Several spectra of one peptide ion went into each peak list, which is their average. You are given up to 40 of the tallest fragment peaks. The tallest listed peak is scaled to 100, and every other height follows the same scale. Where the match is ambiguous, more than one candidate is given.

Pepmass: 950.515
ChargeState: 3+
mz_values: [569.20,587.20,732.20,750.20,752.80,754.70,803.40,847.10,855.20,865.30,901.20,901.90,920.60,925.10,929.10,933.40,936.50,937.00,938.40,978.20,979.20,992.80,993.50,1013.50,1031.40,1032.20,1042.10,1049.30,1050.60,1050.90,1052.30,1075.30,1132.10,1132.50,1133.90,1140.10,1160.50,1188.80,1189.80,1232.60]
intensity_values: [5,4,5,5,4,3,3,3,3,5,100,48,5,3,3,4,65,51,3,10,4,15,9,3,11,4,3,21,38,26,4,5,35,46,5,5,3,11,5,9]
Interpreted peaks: y18++ at 901.20, y19++ at 936.50, y20++ at 992.80, y21++ at 1050.60, y22++ at 1132.50, y23++ at 1188.80, b6 at 587.20, b7 at 750.20, b8 at 865.30, b9 at 978.20, b10 at 1049.30, b6-H2O at 569.20, b7-H2O at 732.20, b10-H2O at 1031.40, y12-H2O or y24++ at 1232.60, b9 13C at 979.20
Top hit: GSELSLYDIAPVTPGVAVDLSHIPTAVK
Confidence: fairly high
PTMs: none
Calculated monoisotopic mass: 2848.5222 Da
Explained intensity: 60%
From protein: Malate dehydrogenase (mdh, P61889)
Residues: 27-54
Organism: Escherichia coli
Stretches of unproven order: G1-S5, P11-K28

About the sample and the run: Taxon: Escherichia coli. Dissociation method: CID. MS2 resolution: low (0.5 m/z tolerance).